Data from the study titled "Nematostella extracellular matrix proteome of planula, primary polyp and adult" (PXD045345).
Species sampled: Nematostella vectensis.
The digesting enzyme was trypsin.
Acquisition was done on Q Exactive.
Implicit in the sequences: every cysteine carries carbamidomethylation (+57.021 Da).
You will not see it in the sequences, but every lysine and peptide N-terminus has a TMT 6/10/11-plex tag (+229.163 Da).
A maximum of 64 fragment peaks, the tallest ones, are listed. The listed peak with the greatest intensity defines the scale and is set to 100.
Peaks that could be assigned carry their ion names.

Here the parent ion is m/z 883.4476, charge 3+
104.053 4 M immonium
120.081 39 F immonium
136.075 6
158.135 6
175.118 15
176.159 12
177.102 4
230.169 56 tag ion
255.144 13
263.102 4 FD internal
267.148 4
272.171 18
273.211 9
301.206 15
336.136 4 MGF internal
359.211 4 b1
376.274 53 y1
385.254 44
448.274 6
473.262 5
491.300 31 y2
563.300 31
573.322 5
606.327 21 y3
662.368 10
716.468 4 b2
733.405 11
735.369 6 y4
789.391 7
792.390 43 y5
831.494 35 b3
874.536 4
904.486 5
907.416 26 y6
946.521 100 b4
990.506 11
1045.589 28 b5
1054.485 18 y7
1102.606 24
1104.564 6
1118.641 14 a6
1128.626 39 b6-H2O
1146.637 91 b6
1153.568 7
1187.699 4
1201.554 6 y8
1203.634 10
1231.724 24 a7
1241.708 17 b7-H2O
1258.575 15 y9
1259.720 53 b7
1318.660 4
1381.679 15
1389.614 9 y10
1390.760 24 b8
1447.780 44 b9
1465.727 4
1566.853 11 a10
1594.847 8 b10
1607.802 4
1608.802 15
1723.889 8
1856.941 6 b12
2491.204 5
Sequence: EKDDVTIMGFFDGEDDK
Match confidence: 0.99
Mods: only the fixed ones
Elemental formula: C108[13C]12H185N22[15N]3O39S
Calculated mass: 2647.3296 Da
Precursor mass error: -3.3 ppm
Share of listed intensity explained: 71%
Bonds covered: 16 of 16
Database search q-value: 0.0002
Source protein: Protein disulfide-isomerase (NEMVEDRAFT_v1g193399, A7STM8)
Measured neutral mass: 2647.321 Da